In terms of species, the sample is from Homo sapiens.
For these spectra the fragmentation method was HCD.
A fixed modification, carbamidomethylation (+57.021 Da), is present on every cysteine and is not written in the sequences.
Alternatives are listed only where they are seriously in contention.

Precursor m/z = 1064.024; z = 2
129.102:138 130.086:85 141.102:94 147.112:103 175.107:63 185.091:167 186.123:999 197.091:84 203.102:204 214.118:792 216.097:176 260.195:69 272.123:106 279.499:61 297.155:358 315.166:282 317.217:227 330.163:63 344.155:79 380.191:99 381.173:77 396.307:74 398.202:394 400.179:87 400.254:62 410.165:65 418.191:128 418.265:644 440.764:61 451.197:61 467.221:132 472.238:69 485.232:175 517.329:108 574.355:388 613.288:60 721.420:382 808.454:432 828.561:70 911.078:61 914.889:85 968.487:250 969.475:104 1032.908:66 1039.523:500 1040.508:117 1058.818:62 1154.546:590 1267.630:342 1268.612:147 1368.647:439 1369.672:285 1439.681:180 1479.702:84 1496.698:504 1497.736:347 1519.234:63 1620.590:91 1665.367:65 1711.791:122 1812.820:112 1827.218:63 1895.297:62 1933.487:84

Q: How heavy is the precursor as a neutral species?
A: The neutral mass is 2126.033 Da, from (m/z − 1.00728) × 2.

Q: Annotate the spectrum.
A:
- 147.112: y1 +K
- 260.195: y2 +L
- 317.217: y3 +G
- 418.265: y4 +T
- 517.329: y5 +V
- 574.355: y6 +G
- 721.420: y7 +F
- 808.454: y8 +S
- 968.487: y9 +C
- 1039.523: y10 +A
- 1154.546: y11 +D
- 1267.630: y12 +L
- 214.118: b2 +NV
- 315.166: b3 +T
- 129.102: y1-H2O
- 130.086: y1-NH3
- 400.254: y4-H2O
- 1479.702: y15-NH3
- 197.091: b2-NH3
- 297.155: b3-H2O
- 398.202: b4-H2O
- 485.232: b5-H2O
- 613.288: b6-H2O
- 186.123: a2
- 175.107: int(TT-CO)
- 185.091: int(TT-H2O)
- 203.102: int(TT)
- 216.097: int(SQ)
- 330.163: int(TLD)
- 344.155: int(SQGA)
- 418.191: int(TTSQ)

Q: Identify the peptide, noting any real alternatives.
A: NVTTSQGATLDACSFGVTGLK
Certainty: 0.99

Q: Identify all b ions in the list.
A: b2 and b3.